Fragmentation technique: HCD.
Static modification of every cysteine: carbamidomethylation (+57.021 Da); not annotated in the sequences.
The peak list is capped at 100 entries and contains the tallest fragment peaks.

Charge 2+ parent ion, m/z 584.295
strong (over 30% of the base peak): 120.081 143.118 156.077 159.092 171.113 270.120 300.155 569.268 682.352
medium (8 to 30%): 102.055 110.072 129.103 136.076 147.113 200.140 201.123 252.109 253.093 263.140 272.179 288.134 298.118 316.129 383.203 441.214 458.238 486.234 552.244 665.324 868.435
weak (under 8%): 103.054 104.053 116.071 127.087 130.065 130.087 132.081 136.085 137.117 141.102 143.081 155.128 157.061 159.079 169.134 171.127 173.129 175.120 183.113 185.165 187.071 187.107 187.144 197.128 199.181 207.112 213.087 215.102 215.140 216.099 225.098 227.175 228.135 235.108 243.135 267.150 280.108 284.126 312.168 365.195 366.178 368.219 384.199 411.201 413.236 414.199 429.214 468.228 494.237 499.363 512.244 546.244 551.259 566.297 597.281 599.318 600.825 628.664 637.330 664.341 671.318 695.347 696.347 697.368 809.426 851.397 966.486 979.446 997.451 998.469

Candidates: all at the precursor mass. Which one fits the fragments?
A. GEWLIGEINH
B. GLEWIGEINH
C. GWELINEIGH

The answer is B, GLEWIGEINH.

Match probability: 0.99
Interpreted peaks:
102.06 imm(E)
110.07 imm(H)
143.12 a2
156.08 y1
159.09 imm(W)
171.11 b2
187.07 internal GE
200.14 internal IN-CO
215.14 internal LE-CO
228.14 internal IN
243.14 internal LE
252.11 y2-H2O
253.09 y2-NH3
270.12 y2
288.13 internal EW-CO
298.12 internal EW-H2O
300.16 b3
316.13 internal EW
365.20 y3-H2O
366.18 y3-NH3
383.20 y3
411.20 internal LEW-H2O
413.24 internal IGEI
414.20 internal GEIN
429.21 internal LEW
458.24 a4
468.23 b4-H2O
486.23 b4
494.24 y4-H2O
512.24 y4
551.26 y5-H2O
552.24 y5-NH3
569.27 y5
599.32 b5
664.34 y6-H2O
665.32 y6-NH3
682.35 y6
851.40 y7-NH3
868.44 y7